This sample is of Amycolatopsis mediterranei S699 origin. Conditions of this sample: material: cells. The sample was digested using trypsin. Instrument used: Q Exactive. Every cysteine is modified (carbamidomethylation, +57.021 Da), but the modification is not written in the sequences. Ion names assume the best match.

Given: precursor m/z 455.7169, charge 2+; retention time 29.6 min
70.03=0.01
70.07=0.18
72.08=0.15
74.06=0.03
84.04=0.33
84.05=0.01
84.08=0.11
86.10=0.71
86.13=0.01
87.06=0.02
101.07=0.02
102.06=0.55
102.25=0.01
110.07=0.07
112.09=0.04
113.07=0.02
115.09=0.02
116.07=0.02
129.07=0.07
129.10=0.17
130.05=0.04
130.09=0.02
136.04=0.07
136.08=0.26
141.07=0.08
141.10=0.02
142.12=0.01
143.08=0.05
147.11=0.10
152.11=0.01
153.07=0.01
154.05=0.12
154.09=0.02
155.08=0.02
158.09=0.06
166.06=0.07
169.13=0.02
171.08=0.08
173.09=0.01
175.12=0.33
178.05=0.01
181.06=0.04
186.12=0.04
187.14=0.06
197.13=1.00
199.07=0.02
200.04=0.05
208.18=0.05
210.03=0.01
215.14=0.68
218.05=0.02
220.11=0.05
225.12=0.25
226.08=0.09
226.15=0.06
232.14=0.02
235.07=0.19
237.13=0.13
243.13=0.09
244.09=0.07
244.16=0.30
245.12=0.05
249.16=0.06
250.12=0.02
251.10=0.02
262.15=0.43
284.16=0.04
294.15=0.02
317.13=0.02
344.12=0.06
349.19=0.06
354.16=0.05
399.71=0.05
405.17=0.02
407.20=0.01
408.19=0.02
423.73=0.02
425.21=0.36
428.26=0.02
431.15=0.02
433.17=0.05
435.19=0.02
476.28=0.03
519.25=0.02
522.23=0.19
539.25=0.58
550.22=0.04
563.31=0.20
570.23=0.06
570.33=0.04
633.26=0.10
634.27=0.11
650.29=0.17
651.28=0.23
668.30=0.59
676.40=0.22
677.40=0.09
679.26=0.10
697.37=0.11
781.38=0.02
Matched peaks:
- 175.12: y1 +R
- 262.15: y2 +S
- 425.21: y3 +Y
- 539.25: y4 +N
- 668.30: y5 +E
- 781.38: y6 +L
- 243.13: b2 +EL
- 158.09: y1-NH3
- 245.12: y2-NH3
- 407.20: y3-H2O
- 408.19: y3-NH3
- 522.23: y4-NH3
- 650.29: y5-H2O
- 651.28: y5-NH3
- 225.12: b2-H2O
- 354.16: b3-H2O
- 102.06: a1
- 215.14: a2
- 226.08: internal-EN-H2O
- 244.09: internal-EN
- 251.10: internal-YS
- 84.04: E-H2O immonium
- 86.10: L/I immonium
- 87.06: N immonium
- 112.09: R-NH3 immonium
- 136.08: Y immonium
Sequence: ELENYSR
ID confidence: 99%
Formula: C38H59N11O15
Theoretical neutral mass: 909.4192 Da
Share of listed intensity explained: 54%
From protein: Threonine--tRNA ligase (thrS, A0A9R0UAJ9)
Position in protein: 284-290
Neutral mass: 909.419 Da